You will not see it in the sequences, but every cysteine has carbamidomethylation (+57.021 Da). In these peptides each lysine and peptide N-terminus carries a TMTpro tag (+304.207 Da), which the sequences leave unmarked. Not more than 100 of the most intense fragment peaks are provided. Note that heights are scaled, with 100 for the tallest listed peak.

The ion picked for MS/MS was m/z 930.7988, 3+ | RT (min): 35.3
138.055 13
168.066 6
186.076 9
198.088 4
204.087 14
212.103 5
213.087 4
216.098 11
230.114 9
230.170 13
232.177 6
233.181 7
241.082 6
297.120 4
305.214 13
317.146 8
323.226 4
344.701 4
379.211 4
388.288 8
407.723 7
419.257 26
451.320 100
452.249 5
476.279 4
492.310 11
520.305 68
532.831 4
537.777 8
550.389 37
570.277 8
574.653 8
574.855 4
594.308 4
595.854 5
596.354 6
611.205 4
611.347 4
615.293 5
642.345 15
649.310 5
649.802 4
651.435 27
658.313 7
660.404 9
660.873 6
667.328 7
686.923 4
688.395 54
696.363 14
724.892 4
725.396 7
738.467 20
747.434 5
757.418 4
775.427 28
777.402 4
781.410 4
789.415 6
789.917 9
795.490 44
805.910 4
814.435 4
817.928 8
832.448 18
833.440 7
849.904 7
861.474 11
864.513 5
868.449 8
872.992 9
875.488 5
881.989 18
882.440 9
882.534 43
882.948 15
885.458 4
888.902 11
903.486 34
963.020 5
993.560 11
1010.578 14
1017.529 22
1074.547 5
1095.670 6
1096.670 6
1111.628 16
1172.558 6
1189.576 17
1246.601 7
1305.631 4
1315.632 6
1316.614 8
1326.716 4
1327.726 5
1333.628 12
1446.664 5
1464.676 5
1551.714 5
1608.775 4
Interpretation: NTPASGANGDGSMSQTQSGSTVK (prob. 0.99)
Mods: only the fixed ones
Theoretical neutral mass: 2789.3747 Da
Mass error: -0.0 ppm
Explained intensity: 61%
Source protein: Protease 1 (P15636)
Precursor neutral mass: 2789.375 Da
Termini: one end was not made by the enzyme
Stretches of unproven order: P3-A4, Q17-S18
Annotation: {"internal-SQ-H2O": 198.088, "internal-QT-H2O": 212.103, "internal-SQ": 216.098, "internal-QT": 230.114, "tag ion": 305.214, "internal-SQT": 317.146, "b1": 419.257, "y1": 451.320, "a2": 492.310, "b2": 520.305, "y2": 550.389, "y9-H2O^2+": 611.347, "y3": 651.435, "a4": 660.404, "b4": 688.395, "y4": 738.467, "a5": 747.434, "b5-H2O": 757.418, "b5": 775.427, "y5": 795.490, "b6-H2O": 814.435, "b6": 832.448, "y6-H2O": 864.513, "a7": 875.488, "b7": 903.486, "y7-NH3": 993.560, "y7": 1010.578, "b8": 1017.529, "b9": 1074.547, "y8": 1111.628, "b10-NH3": 1172.558, "b10": 1189.576, "b11": 1246.601, "a12": 1305.631, "b12-NH3": 1316.614, "y10": 1326.716, "y10 13C": 1327.726, "b12": 1333.628, "b13-H2O": 1446.664, "b13": 1464.676, "b14": 1551.714}

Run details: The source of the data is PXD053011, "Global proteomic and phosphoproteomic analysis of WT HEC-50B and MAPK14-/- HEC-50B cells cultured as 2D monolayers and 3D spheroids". Taxon: Homo sapiens. Recorded for this sample: strain: HEC-50B; material: cells; time: 12 days culture; extract: phosphopeptides (Fe-NTA enrichment); mixed conditions: wild type and MAPK14 knockout, 2D monolayer and 3D spheroid; fraction: 4. Peptides were produced with trypsin as the protease. Acquired on Orbitrap Exploris 480 with HCD.